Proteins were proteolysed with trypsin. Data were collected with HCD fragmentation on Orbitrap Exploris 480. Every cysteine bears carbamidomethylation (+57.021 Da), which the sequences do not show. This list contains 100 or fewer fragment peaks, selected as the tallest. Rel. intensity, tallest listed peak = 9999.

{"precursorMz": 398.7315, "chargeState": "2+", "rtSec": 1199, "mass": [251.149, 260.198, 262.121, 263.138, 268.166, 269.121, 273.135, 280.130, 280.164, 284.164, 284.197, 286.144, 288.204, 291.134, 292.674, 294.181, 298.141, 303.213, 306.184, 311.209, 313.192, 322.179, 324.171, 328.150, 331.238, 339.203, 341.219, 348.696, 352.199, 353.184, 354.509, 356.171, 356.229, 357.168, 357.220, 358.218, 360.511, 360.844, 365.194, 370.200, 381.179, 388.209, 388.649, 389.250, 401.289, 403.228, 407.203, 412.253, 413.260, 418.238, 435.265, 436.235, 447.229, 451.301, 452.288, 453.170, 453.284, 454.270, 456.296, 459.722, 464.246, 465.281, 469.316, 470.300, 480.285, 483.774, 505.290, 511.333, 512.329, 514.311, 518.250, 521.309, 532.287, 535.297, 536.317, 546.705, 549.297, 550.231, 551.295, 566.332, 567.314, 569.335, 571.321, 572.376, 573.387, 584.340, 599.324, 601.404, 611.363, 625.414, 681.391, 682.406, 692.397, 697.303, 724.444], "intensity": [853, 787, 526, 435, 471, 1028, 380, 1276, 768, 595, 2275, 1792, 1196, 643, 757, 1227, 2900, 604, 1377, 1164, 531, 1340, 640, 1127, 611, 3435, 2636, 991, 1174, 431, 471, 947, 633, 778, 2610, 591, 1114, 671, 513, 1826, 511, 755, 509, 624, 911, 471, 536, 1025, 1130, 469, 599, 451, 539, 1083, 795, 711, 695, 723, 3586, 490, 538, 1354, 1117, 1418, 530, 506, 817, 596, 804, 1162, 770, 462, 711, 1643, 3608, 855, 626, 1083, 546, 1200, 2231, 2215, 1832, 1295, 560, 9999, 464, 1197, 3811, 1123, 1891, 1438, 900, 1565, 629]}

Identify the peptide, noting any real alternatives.
NLKLDPP 98%

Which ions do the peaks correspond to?
328.150 [y3 +DPP] | 569.335 [y5 +KL] | 682.406 [y6 +L] | 356.229 [b3 +NLK] | 469.316 [b4 +L] | 584.340 [b5 +D] | 292.674 [b5++] | 681.391 [b6 +P] | 339.203 [b3-NH3] | 451.301 [b4-H2O] | 452.288 [b4-NH3] | 566.332 [b5-H2O] | 567.314 [b5-NH3] | 284.164 [b5-NH3++] | 454.270 [internal KLDP] | 470.300 [internal LKLD]

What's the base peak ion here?
The peak at m/z 584.340 is b5: the first 5 residues (NLKLD), charge 1+.